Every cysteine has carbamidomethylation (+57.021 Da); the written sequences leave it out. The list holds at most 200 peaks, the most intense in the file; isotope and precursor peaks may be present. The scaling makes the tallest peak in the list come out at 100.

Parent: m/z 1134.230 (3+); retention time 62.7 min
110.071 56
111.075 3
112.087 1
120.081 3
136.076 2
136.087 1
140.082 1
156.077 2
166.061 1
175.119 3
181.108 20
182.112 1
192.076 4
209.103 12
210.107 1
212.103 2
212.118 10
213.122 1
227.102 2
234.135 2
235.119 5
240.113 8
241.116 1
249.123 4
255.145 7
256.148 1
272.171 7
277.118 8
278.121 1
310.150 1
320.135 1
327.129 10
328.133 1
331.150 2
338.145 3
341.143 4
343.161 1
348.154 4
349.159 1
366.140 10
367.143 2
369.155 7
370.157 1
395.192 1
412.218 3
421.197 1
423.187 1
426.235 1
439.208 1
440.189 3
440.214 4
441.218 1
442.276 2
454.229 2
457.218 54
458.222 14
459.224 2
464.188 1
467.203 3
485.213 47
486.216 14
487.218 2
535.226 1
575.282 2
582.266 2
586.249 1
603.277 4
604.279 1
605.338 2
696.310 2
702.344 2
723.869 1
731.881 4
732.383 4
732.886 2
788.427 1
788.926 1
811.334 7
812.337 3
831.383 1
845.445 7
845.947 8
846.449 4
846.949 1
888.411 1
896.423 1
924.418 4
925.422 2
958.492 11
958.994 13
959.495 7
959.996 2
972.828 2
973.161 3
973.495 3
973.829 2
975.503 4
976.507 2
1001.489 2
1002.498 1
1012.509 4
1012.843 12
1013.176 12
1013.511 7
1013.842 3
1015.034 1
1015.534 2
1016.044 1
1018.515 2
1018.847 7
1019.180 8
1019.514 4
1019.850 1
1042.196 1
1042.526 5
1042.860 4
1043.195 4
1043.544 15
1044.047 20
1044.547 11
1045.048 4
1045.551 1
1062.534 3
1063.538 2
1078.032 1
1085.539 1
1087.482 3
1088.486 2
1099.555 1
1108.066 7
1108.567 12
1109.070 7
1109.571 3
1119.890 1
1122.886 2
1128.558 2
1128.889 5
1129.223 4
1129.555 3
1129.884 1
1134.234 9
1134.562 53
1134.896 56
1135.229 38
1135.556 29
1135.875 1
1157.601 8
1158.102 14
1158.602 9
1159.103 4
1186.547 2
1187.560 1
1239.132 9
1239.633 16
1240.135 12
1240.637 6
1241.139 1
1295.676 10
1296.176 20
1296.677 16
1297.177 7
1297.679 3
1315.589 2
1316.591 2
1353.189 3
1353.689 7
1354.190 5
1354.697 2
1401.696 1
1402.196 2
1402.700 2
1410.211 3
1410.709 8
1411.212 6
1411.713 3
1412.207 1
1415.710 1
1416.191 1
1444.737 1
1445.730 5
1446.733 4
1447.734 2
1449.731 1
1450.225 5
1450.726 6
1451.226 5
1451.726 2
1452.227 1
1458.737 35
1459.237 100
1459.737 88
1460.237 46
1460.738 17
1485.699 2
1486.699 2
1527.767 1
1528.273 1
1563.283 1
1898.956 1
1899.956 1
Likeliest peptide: FEAHPNDLYVEGLPENIPFRSPSWYGIPR
How sure: near certain
Runners-up: none
PTMs: none | Monoisotopic mass: 3399.6677 Da | Measured neutral mass: 3399.668 Da
Peak assignments: 1459.24 y25^2+ iso1 | 1459.74 y25^2+ iso2 | 110.07 imm(H) | 457.22 a4 | 485.21 b4 | 1460.24 y25^2+ iso3 | 1458.74 y25^2+ | 1044.05 y18^2+ iso1 | 181.11 int(AH-CO) | 1296.18 y22^2+ iso1 | 1239.63 y21^2+ iso1 | 1296.68 y22^2+ iso2 | 1043.54 y18^2+ | 486.22 b4 iso1 | 458.22 a4 iso1 | 1158.10 y20^2+ iso1 | 958.99 y16^2+ iso1 | 209.10 int(AH) | 1108.57 y19^2+ iso1 | 1240.14 y21^2+ iso2 | 1044.55 y18^2+ iso2 | 958.49 y16^2+ | 327.13 int(PND) | 1295.68 y22^2+ | 1158.60 y20^2+ iso2 | 1239.13 y21^2+ | 1134.23 parent^3+ | 277.12 b2 | 1410.71 y24^2+ iso1 | 1157.60 y20^2+ | 845.95 y14^2+ iso1 | 1019.18 y26^3+ iso2 | 1108.07 y19^2+ | 811.33 b7 | 272.17 y2 | 1018.85 y26^3+ iso1 | 255.15 y2-NH3 | 1353.69 y23^2+ iso1 | 959.50 y16^2+ iso2 | 1297.18 y22^2+ iso3 | 845.45 y14^2+ | 1109.07 y19^2+ iso2 | 1450.73 y25-NH3^2+ iso1 | 1411.21 y24^2+ iso2 | 1240.64 y21^2+ iso3 | 235.12 int(HP) | 1354.19 y23^2+ iso2 | 1128.89 parent-NH3^3+ iso1 | 1451.23 y25-NH3^2+ iso2 | 1445.73 y12-NH3 | 1450.23 y25-NH3^2+ | 1129.22 parent-NH3^3+ iso2 | 440.21 int(PNDL) | 1045.05 y18^2+ iso3 | 924.42 b8 | 1019.51 y26^3+ iso3 | 732.38 y12^2+ iso1 | 1446.73 y12-NH3 iso1 | 1159.10 y20^2+ iso3 | 341.14 int(PEN) | 731.88 y12^2+ | 249.12 a2 | 348.15 b3 | 975.50 y8 | 603.28 int(PNDLY) | 846.45 y14^2+ iso2 | 175.12 y1 | 120.08 imm(F) | 1410.21 y24^2+ | 338.15 int(EAH) | 1353.19 y23^2+ | 1411.71 y24^2+ iso3 | 467.20 b4-H2O | 812.34 b7 iso1 | 1087.48 b9 | 1109.57 y19^2+ iso3 | 1062.53 y9 | 1129.56 parent-NH3^3+ iso3 | 111.08 imm(H) iso1 | 1015.53 y17^2+ iso1 | 1485.70 b13 | 1402.70 y24-NH3^2+ iso2 | 960.00 y16^2+ iso3 | 1128.56 parent-NH3^3+ | 1018.52 y26^3+ | 1354.70 y23^2+ iso3 | 1451.73 y25-NH3^2+ iso3 | 925.42 b8 iso1 | 212.10 int(PN) | 1088.49 b9 iso1 | 1486.70 b13 iso1 | 459.22 a4 iso2 | 136.08 imm(Y) | 976.51 y8 iso1 | 1402.20 y24-NH3^2+ iso1 | 732.89 y12^2+ iso2 | 487.22 b4 iso2 | 442.28 y4 | 696.31 b6 | 1063.54 y9 iso1 | 1186.55 b10 | 1315.59 b11 | 1447.73 y12-NH3 iso2 | 702.34 int(PNDLYV) | 454.23 int(LPEN) | 1316.59 b11 iso1 | 227.10 int(PE) | 605.34 y5 | 582.27 b5 | 1449.73 y25-H2O^2+ | 896.42 a8 | 1015.03 y17^2+ | 788.93 y13^2+ iso1 | 320.14 int(EAH-H2O) | 182.11 int(AH-CO) iso1 | 1401.70 y24-NH3^2+ | 604.28 int(PNDLY) iso1 | 1042.20 y27^3+ | 1099.56 y19-NH3^2+ | 464.19 int(HPND) | 1187.56 b10 iso1 | 112.09 imm(R-NH3) | 1444.74 y12-H2O | 1898.96 y16-NH3 | 343.16 int(NDL) | 328.13 int(PND) iso1 | 349.16 int(HPN) | 278.12 b2 iso1 | 1016.04 y17^2+ iso2 | 441.22 int(PNDL) iso1 | 788.43 y13^2+ | 210.11 int(AH) iso1 | 846.95 y14^2+ iso3 | 256.15 y2-NH3 iso1 | 1899.96 y16-NH3 iso1

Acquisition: The material is from Homo sapiens. Sample conditions: strain: HEK293; material: cells; extract: total proteome; method: SILAC labelling; fraction: 08. Digestion of the proteins employed trypsin. The fragmentation method was HCD.